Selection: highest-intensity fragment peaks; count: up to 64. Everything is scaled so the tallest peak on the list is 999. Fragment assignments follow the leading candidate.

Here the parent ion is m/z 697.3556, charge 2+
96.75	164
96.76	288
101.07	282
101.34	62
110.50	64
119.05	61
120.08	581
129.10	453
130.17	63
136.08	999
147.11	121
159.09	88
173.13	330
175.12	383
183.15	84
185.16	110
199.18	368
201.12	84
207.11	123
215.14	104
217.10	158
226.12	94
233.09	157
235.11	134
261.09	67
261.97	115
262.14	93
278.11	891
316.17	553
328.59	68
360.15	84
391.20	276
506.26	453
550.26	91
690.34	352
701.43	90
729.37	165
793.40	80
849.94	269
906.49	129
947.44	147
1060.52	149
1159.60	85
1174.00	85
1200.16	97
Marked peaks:
101.07 imm. Q
120.08 imm. F
129.10 y1-H2O
147.11 y1
207.11 a2
217.10 b2-H2O
235.11 b2
262.14 y2
316.17 b3-H2O
391.20 y3-H2O
506.26 y4
690.34 y6
947.44 y8
1060.52 y9
1159.60 y10
Ranked matches:
#1 FSVIEQPSPFDK, probability 0.99
PTMs: none
Monoisotopic mass: 1392.6925 Da
Precursor mass error: +3.0 ppm
Explained intensity: 41%
Order taken from the database: F1-S2, E5-Q6, P7-S8, P9-F10

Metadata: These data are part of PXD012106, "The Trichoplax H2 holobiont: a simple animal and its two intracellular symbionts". Derived from Trichoplax sp. H2. Peptides were generated by digestion with trypsin. Tandem mass spectra were obtained on Q Exactive by means of HCD fragmentation.